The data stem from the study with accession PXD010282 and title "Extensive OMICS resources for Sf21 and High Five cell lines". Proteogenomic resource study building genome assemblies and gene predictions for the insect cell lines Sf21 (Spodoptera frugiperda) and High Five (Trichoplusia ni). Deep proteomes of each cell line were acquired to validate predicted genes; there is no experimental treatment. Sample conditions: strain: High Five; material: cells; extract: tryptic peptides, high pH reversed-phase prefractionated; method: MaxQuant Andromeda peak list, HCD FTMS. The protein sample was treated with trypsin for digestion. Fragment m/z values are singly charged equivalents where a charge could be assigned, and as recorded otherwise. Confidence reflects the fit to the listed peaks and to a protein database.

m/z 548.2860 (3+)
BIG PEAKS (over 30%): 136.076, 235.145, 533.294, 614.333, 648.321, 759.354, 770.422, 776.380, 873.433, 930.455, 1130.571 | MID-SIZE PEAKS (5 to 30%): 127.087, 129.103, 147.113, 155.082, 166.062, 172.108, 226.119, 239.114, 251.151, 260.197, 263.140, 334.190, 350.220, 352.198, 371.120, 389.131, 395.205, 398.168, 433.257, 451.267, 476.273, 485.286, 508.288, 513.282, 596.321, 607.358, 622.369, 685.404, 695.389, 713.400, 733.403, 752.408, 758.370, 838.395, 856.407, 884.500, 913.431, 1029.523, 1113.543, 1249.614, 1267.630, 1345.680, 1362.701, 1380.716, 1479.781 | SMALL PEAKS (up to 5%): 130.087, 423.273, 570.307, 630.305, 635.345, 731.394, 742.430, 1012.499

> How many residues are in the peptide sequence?
15 residues long.

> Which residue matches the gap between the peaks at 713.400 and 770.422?
The peaks are 57.022 apart, matching glycine (G) with residue mass 57.021.

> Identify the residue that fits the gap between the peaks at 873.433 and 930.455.
The gap amounts to 57.022; the matching residue is glycine (G) at residue mass 57.021.

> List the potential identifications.
YVIHTVGPQDGSEIK - high, 99%

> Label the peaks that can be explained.
mz,ion
127.087,internal-GP-CO
129.103,y1-H2O
130.087,y1-NH3
136.076,imm(Y)
147.113,y1
155.082,internal-GP
226.119,internal-PQ
235.145,a2
239.114,internal-HT
251.151,internal-IH
260.197,y2
263.140,b2
334.190,internal-IHT-H2O
350.220,internal-VIH
352.198,internal-IHT
389.131,internal-DGSE
395.205,internal-HTVG
398.168,internal-GPQD
451.267,internal-VIHT
476.273,y4
485.286,a4
513.282,b4
533.294,y5
596.321,b5-H2O
614.333,b5
630.305,y6-H2O
648.321,y6
685.404,a6
695.389,b6-H2O
713.400,b6
731.394,y14-H2O^2
742.430,a7
752.408,b7-H2O
758.370,y7-H2O
759.354,y7-NH3
770.422,b7
776.380,y7
856.407,y8-NH3
873.433,y8
913.431,y9-NH3
930.455,y9
1012.499,y10-NH3
1029.523,y10
1113.543,y11-NH3
1130.571,y11
1249.614,y12-H2O
1267.630,y12
1362.701,y13-H2O
1380.716,y13
1479.781,y14

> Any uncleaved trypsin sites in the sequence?
No, none.

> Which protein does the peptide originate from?
Uncharacterized protein LOC113505106 (LOC113505106, A0A7E5WT14, Trichoplusia ni), residues 182 to 196.

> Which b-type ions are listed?
b2, b4, b5, b6 and b7.